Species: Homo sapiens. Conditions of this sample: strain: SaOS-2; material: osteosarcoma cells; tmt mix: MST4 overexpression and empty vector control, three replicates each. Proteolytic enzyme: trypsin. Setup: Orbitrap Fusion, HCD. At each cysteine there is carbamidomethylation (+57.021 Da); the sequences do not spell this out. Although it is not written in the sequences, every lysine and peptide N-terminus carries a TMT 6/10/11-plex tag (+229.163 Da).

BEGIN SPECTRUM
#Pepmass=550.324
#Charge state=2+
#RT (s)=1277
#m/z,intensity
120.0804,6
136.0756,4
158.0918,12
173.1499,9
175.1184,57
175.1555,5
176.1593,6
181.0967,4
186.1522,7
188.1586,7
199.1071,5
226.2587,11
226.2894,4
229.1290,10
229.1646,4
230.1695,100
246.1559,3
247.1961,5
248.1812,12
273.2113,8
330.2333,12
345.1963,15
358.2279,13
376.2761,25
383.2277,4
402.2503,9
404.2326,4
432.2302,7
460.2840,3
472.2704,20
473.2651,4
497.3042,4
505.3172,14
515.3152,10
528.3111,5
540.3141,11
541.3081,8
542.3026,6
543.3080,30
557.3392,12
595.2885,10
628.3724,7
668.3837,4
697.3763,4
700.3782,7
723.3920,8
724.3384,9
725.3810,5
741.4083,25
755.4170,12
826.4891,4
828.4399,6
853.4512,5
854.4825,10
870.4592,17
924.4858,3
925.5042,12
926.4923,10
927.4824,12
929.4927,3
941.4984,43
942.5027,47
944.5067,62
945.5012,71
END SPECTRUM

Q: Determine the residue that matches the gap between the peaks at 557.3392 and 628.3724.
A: Here the gap is 71.0332, a match for alanine (A) with its residue mass of 71.0371.

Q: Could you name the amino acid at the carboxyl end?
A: Arginine (R)

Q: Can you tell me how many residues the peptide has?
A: A total of 8 residues.

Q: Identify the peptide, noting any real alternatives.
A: QNAPTLAR
ID confidence: confident

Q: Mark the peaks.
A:
ion	m/z
y1-NH3	158.0918
y1	175.1184
y2-NH3	229.1290
intact tag	230.1695
y2	246.1559
a1	330.2333
b1	358.2279
internal-APTL	383.2277
y4	460.2840
b2	472.2704
a3	515.3152
y5-NH3	540.3141
b3	543.3080
y5	557.3392
y6	628.3724
b5-H2O	723.3920
b5	741.4083